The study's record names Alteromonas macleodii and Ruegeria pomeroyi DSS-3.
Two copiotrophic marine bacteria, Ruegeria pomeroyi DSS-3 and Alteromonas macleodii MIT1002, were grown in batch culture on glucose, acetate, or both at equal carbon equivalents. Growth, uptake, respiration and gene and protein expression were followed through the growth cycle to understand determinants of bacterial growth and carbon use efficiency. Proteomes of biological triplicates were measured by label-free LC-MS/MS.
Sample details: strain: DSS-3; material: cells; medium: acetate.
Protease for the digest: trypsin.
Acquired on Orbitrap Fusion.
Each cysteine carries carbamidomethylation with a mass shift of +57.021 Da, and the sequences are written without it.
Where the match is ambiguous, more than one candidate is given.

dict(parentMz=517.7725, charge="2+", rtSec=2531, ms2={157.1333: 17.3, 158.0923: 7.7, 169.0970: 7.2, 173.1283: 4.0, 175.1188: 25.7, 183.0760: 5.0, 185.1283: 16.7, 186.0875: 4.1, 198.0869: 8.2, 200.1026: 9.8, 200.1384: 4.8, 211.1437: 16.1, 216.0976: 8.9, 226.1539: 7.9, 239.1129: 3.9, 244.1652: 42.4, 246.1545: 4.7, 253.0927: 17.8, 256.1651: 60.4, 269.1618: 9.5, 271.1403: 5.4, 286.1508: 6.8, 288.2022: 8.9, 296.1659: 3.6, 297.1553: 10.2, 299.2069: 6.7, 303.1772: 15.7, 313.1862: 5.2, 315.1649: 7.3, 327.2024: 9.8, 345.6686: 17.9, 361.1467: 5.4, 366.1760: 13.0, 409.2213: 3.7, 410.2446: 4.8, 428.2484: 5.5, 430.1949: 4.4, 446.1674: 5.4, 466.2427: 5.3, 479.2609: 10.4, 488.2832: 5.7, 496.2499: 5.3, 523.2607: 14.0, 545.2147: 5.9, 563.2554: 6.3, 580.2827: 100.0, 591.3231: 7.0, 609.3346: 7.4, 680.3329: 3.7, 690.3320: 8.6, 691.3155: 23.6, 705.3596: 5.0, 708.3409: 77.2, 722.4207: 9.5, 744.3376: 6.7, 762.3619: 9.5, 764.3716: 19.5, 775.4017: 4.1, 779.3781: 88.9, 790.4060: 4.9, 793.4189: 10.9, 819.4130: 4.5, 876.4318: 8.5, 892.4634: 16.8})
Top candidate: AALAQGGYGAR
Estimated probability: 0.99
Mods: none | Formula: C44H71N15O14 | Intensity explained: 59% | Bond coverage: 9 of 10 | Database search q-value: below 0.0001 | Protein: Citrate lyase, beta subunit (citE, Q5LXD8) | Location: 55-65 | Organism: Ruegeria pomeroyi | Observed mass: 1033.530 Da | Order not fixed by the main ion series: none
Peak identities: 157.13: AL-CO internal, 158.09: y1-NH3, 175.12: y1, 185.13: AL internal, 186.09: QG internal, 200.10: AQ internal, 246.15: y2, 256.17: b3, 286.15: y3-NH3, 299.21: a4, 303.18: y3, 313.19: LAQ internal, 327.20: b4, 466.24: y4, 523.26: y5, 563.26: y6-NH3, 580.28: y6, 691.32: y7-NH3, 708.34: y7, 779.38: y8, 892.46: y9
Probably co-isolated: GTGGGGGPAFTR, charge 2, m/z 517.75; its peaks: 216.10: b3, 591.32: y5, 819.41: y9, 876.43: y10